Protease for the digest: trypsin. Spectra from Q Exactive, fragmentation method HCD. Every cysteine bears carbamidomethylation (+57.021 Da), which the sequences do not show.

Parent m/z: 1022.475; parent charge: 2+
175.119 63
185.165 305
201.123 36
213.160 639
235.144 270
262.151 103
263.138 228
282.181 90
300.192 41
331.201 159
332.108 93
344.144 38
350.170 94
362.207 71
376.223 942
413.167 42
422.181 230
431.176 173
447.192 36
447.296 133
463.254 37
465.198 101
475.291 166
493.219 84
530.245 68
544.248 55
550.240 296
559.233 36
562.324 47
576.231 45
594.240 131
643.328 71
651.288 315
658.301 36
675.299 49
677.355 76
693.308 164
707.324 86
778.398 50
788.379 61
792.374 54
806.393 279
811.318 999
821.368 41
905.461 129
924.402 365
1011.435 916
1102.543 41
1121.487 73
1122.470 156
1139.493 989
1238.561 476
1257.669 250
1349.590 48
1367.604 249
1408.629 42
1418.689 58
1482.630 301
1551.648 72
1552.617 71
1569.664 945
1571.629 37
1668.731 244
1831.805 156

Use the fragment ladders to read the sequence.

The neutral mass of the precursor (m/z 1022.475, 2+) is 2042.935 Da.

For the y series, read from the C-terminus and start from water plus a proton (19.018):
y1 175.119: +156.101 = R
y2 262.151: +87.032 = S
y3 422.181: +160.030 = C(+57.02)
y4 493.219: +71.038 = A
y5 550.240: +57.021 = G
y6 651.288: +101.048 = T
y7 811.318: +160.030 = C(+57.02)
y8 924.402: +113.084 = L/I
y9 1011.435: +87.033 = S
y10 1139.493: +128.058 = Q
y11 1238.561: +99.068 = V
y12 1367.604: +129.043 = E
y13 1482.630: +115.026 = D
y14 1569.664: +87.034 = S
y15 1668.731: +99.067 = V
y16 1831.805: +163.074 = Y
The gap from the last y ion to the whole peptide (MH+) is 212.14, which corresponds to tentatively L/I + V, order unknown

For the b series, read from the N-terminus and start from a proton (1.007):
b2 213.160: +212.153 = tentatively L/I + V, order unknown
b3 376.223: +163.063 = Y
b4 475.291: +99.068 = V
b5 562.324: +87.033 = S
b6 677.355: +115.031 = D
b7 806.393: +129.038 = E
b8 905.461: +99.068 = V

These singly charged ions give only part of the sequence: {212.153}YVSDEVQSLCTGACSR. L stands for leucine or isoleucine, which have the same mass.

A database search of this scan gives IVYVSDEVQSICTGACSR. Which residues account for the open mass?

212.153 = IV (calculated 212.152)
Whole peptide: calculated 2042.940 Da, measured 2042.935.

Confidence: confident, 99%
Labelled peaks: y1 +R (175.119), y2 +S (262.151), y3 +C (422.181), y4 +A (493.219), y5 +G (550.240), y6 +T (651.288), y7 +C (811.318), y8 +I (924.402), y9 +S (1011.435), y10 +Q (1139.493), y11 +V (1238.561), y12 +E (1367.604), y13 +D (1482.630), y14 +S (1569.664), y15 +V (1668.731), y16 +Y (1831.805), b2 +IV (213.160), b3 +Y (376.223), b4 +V (475.291), b5 +S (562.324), b6 +D (677.355), b7 +E (806.393), b8 +V (905.461), y10-H2O (1121.487), y10-NH3 (1122.470), y12-H2O (1349.590), y12-H2O++ (675.299), y14-H2O (1551.648), b7-H2O (788.379), b10-H2O (1102.543), a2 (185.165), a4 (447.296), a7 (778.398), int SI (201.123), int VY-CO (235.144), int VY (263.138), int SDE (332.108), int DEV (344.144), int YVS (350.170), int VYV (362.207), int VSDE (431.176), int YVSD (465.198)